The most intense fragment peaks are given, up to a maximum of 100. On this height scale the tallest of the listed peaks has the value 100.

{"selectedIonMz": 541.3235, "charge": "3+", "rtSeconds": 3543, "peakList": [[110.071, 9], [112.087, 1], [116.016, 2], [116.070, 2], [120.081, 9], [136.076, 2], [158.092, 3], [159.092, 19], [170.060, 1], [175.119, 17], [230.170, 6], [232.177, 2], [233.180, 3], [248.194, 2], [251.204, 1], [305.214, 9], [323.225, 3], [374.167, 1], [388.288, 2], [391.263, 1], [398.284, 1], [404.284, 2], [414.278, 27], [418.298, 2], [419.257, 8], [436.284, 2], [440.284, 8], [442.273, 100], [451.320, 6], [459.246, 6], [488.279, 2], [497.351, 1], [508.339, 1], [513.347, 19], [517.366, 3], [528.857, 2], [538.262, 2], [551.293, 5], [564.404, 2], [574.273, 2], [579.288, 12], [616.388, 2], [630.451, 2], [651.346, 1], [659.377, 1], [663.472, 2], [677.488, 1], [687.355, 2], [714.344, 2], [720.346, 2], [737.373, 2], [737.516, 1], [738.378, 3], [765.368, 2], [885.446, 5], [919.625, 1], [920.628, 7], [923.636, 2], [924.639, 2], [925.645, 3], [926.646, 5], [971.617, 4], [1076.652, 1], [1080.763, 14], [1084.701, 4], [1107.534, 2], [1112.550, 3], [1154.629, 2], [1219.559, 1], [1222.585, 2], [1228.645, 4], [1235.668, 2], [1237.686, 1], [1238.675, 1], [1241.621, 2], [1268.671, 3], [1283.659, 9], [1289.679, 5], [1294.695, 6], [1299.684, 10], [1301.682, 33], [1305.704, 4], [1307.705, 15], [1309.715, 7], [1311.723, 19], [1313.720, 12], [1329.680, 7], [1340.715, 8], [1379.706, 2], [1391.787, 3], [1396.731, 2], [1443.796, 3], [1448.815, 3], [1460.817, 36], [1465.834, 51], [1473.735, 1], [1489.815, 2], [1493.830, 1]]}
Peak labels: 175.119 y1 | 538.262 y4 | 651.346 y5 | 738.378 y6 | 885.446 y7 | 737.516 b1 | 971.617 b3 | 1084.701 b4 | 616.388 b5++ | 158.092 y1-NH3 | 374.167 y3-NH3 | 112.087 Imm-R-NH3 | 120.081 Imm-F | 305.214 intact tag
Top hit: [TMTpro]-K[TMTpro]FSLFSER
Assignment confidence: 90%
Mods: a TMTpro tag on the N-terminus and a TMTpro tag on K1; Theoretical neutral mass: 1620.9485 Da; Precursor mass error: +0.1 ppm; Explained intensity: 10%; From protein: Integrin subunit alpha 6 (Itga6, A0ABK0LL92); Position in protein: 953-960; Stretches of unproven order: S6-E7

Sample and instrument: This sample is of Rattus norvegicus origin. The sample: material: hippocampus; time: young adult (8 weeks old at start); tmt mix: ethanol gavage and water gavage rats; fraction: 21. Digestion protease: trypsin. MS used: Q Exactive HF.